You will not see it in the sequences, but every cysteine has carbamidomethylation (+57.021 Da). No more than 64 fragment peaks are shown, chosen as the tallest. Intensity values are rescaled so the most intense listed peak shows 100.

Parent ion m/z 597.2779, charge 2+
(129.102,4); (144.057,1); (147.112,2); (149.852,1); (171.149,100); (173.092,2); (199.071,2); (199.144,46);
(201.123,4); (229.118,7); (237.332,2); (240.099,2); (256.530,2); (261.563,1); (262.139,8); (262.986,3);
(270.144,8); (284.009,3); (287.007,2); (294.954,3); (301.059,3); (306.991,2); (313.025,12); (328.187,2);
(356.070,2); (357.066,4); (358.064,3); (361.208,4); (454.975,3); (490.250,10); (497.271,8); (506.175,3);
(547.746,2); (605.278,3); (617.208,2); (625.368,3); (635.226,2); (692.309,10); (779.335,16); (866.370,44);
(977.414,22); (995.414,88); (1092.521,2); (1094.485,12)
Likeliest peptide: VVESSSDEVDK
Chance of being right: 0.99
Close rivals: none
Modified residues: none; Calculated mass: 1192.5459 Da; Order not shown by the fragments: none
Marked peaks: 129.10 [y1-H2O+]; 147.11 [y1+]; 171.15 [a2+]; 199.14 [b2+]; 201.12 [internal-VE-CO]; 229.12 [internal-VE]; 262.14 [y2+]; 328.19 [b3+]; 361.21 [y3+]; 490.25 [y4+]; 547.75 [y10++]; 605.28 [y5+]; 692.31 [y6+]; 779.34 [y7+]; 866.37 [y8+]; 995.41 [y9+]; 1094.49 [y10+]

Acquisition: Sampled organism(s): Homo sapiens. Fragmentation mode: HCD.